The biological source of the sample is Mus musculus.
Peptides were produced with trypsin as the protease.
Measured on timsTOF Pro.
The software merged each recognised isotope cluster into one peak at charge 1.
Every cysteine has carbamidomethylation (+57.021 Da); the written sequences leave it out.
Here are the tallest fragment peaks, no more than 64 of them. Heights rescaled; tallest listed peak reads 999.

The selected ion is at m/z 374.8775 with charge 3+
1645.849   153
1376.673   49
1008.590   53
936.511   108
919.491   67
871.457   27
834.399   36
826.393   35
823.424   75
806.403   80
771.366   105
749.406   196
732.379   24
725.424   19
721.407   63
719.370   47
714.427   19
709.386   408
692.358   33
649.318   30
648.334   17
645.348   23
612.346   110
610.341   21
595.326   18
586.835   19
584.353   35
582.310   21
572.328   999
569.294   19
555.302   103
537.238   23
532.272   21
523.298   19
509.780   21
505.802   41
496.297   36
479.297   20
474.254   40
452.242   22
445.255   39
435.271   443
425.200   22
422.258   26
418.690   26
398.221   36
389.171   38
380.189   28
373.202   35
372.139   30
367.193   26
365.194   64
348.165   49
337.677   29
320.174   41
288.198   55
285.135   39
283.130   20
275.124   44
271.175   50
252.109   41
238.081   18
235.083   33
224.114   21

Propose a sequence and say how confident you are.
SVLNHHFIR
Certainty: near certain

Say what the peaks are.
ion	m/z
int NH-CO	224.114
int NH	252.109
y2-NH3	271.175
int HH	275.124
int HF	285.135
y2	288.198
int LNH	365.194
y3	435.271
y8-NH3^2+	509.780
y4-NH3	555.302
y4	572.328
y5-NH3	692.358
y5	709.386
y6-NH3	806.403
y6	823.424
y7-NH3	919.491
y7	936.511

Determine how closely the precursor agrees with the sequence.
Against the calculated m/z of 374.8771, the error is +1.1 ppm.

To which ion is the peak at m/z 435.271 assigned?
Identity of m/z 435.271: y3 - the last 3 residues (FIR), charge 1+.

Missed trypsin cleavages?
No, none.